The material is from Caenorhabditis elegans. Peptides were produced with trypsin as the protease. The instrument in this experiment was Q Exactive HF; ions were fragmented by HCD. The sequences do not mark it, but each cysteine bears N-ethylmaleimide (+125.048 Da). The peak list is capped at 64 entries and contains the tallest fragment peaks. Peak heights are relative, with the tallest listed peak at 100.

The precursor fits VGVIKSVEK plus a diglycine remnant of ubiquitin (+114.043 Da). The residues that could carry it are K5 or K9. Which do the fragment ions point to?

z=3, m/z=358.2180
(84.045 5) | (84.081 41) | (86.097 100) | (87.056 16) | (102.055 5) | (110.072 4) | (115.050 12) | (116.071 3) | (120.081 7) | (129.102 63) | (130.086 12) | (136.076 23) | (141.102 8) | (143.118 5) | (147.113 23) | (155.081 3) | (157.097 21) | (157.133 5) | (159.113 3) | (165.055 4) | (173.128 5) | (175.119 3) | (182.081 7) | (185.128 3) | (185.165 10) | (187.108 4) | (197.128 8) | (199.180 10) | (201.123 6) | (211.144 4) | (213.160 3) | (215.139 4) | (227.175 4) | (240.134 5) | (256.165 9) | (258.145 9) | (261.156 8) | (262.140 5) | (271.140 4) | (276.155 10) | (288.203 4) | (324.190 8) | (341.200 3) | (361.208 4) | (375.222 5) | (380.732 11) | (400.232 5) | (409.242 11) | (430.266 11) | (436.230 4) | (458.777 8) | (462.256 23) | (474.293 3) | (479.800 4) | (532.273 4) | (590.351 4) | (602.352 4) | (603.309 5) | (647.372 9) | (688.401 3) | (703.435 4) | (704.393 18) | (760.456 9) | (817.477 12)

What is seen for y1 at 147.113, y2 at 276.155 and y4 at 462.256 fits K5 and does not fit K9. K5 carries the modification: VGVIK(+114.04)SVEK.

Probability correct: 0.99
Annotation:
- imm(E-H2O), 84.045
- imm(K-NH3), 84.081
- imm(L/I), 86.097
- imm(E), 102.055
- a2, 129.102
- y1-NH3, 130.086
- y1, 147.113
- b2, 157.097
- int SV-CO, 159.113
- int VI-CO, 185.165
- int SV, 187.108
- int VI, 213.160
- b3, 256.165
- y2-H2O, 258.145
- y2, 276.155
- b6-NH3^2, 341.200
- y3, 375.222
- y6^2, 409.242
- y7^2, 458.777
- y4, 462.256
- y5, 704.393
- y6, 817.477